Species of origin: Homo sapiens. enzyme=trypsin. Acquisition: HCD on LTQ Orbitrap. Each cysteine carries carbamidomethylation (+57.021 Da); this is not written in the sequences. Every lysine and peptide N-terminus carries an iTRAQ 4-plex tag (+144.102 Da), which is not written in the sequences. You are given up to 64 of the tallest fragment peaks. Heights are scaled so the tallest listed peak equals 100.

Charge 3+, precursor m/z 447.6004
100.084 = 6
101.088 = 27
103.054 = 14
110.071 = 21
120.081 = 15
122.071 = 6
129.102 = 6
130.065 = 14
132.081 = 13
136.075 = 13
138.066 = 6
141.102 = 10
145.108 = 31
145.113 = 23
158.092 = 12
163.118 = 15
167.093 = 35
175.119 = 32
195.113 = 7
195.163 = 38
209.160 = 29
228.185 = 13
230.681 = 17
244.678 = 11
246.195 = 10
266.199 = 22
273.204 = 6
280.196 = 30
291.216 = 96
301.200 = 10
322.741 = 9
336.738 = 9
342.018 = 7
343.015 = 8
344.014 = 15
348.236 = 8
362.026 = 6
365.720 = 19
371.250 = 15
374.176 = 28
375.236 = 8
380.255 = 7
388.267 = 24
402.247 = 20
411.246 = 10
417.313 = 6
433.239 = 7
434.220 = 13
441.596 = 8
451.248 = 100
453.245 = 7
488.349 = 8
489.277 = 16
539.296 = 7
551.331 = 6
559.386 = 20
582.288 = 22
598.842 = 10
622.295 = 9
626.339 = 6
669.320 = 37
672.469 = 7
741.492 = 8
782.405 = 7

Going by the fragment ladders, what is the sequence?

Precursor record: m/z 447.6004 | charge 3+ | neutral mass 1339.779 Da.

y ions, from the C-terminus, starting at water plus a proton (19.018):
y1 291.216: +272.198 = K(+144.10)
y2 451.248: +160.032 = C(+57.02)
y3 582.288: +131.040 = M
y4 669.320: +87.032 = S
y5 782.405: +113.085 = L/I
Mass difference, last y ion to MH+: 558.38 = unidentified residues

The b ladder begins at 1.007 (a proton) and is read from the N-terminus:
b1 417.313: +416.306 = K(+144.10) with the terminal +144.10
b2 488.349: +71.036 = A
b3 559.386: +71.037 = A
b4 672.469: +113.083 = L/I

The matching sequence is KAALSMCK, which has a calculated mass of 1339.768 Da. Caveat: nothing in these steps tells L from I.

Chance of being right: 99%
Explained peaks: 209.160 = b1++, 244.678 = b2++, 273.204 = y1-H2O, 280.196 = b3++, 291.216 = y1, 336.738 = b4++, 371.250 = b5-H2O++, 380.255 = b5++, 417.313 = b1, 433.239 = y2-H2O, 434.220 = y2-NH3, 441.596 = p-H2O+++, 451.248 = y2, 488.349 = b2, 559.386 = b3, 582.288 = y3, 669.320 = y4, 672.469 = b4, 741.492 = b5-H2O, 782.405 = y5